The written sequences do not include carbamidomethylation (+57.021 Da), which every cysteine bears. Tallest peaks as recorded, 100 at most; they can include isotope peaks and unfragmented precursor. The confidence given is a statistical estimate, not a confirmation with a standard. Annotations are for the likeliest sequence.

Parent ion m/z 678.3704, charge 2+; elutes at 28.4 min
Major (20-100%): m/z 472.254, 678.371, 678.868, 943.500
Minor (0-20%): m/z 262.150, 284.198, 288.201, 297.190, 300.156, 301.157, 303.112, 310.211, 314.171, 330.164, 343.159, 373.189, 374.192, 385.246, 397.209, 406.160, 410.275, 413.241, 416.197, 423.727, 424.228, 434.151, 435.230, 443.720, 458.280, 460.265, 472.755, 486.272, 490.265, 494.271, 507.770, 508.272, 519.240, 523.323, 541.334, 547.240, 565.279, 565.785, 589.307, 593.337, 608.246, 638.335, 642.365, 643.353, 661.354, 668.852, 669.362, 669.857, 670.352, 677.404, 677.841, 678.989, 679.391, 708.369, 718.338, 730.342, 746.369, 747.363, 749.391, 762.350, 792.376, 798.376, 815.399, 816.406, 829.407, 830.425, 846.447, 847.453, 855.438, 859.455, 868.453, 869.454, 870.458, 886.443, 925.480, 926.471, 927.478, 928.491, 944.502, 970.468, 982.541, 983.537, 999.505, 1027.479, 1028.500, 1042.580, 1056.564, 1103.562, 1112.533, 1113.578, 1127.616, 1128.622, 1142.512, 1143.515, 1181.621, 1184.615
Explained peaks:
749.391	y7
846.447	y8
423.727	y8 2+
943.500	y9
472.254	y9 2+
1127.616	y11
300.156	b3
413.241	b4
1181.621	b12
926.471	y9-NH3
385.246	a4
669.362	precursor-H2O 2+
669.857	precursor-NH3 2+
678.371	precursor 2+
314.171	internal EAL
301.157	b3 13C
424.228	y8 2+ 13C
472.755	y9 2+ 13C
678.868	precursor 2+ 13C
847.453	y8 13C
927.478	y9-NH3 13C
944.502	y9 13C
1128.622	y11 13C
Interpretation: VEALPPGFEAIGR
Confidence: 99%
PTMs: none | Chemical formula: C62H98N16O18 | Precursor error: +1.3 ppm | Intensity explained: 68% | Bond coverage: 6 of 12 | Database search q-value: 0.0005 | Protein match: GMP synthase [glutamine-hydrolyzing] (guaA, Q1D5W6) | Neutral mass: 1354.726 Da
Looks chimeric with: TIDGDFDVTAFR (2+, m/z 678.83): b3 330.164, y4 494.271, y5 593.337, y6 708.369, y7 855.438, y8 970.468, y9 1027.479, y10 1142.512

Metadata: The sample was taken from Myxococcus xanthus DK 1622. Sample conditions: strain: DK1622 background; material: cells. Peptides were produced with trypsin as the protease. Which instrument and fragmentation? Orbitrap Exploris 480 and HCD.